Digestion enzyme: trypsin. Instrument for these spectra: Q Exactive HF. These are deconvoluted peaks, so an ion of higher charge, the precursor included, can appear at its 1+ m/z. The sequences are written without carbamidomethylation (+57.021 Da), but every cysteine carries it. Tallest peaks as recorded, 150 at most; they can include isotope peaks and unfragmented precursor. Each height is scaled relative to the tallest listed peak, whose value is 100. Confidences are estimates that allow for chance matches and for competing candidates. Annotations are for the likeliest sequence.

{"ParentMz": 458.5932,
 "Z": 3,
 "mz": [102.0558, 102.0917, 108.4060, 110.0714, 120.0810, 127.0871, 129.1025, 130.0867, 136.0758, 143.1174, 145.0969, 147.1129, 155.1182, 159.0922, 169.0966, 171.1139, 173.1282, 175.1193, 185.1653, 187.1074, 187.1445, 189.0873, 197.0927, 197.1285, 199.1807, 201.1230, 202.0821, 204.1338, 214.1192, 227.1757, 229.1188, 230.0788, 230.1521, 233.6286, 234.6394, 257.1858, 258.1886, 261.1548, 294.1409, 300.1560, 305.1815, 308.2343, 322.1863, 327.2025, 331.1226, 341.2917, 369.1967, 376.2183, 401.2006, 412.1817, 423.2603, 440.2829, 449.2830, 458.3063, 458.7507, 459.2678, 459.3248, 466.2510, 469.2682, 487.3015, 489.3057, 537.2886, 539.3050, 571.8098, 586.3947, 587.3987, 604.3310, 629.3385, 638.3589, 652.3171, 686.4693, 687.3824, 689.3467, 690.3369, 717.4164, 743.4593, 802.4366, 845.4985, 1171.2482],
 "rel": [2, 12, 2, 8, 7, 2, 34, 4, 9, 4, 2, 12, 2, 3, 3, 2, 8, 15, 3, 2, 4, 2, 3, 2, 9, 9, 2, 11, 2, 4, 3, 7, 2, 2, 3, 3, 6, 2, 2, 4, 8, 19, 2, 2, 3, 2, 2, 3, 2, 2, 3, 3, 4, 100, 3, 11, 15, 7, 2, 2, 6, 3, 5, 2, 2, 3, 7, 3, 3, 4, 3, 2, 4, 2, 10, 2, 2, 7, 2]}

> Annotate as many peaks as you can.
147.1129 -> y1 +K, 204.1338 -> y2 +G, 305.1815 -> y3 +T, 376.2183 -> y4 +A, 489.3057 -> y5 +L, 604.3310 -> y6 +D, 717.4164 -> y7 +I, 845.4985 -> y8 +K, 423.2603 -> y8²⁺, 214.1192 -> b2 +VN, 129.1025 -> y1-H2O, 130.0867 -> y1-NH3, 187.1074 -> y2-NH3, 629.3385 -> y12-NH3²⁺, 197.0927 -> b2-NH3, 412.1817 -> b4-H2O, 687.3824 -> p²⁺, 300.1560 -> int DLA, 331.1226 -> int NDT, 401.2006 -> int DLAT

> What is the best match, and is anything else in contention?
VNDTVKIDLATGK [very high]

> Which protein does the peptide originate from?
Myb-like domain-containing protein (VDGE_02544, A0A444RUF7), residues 682 to 694 (not unique: other genes encoding it, 1).

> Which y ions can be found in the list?
y1, y2, y3, y4, y5, y6, y7 and y8.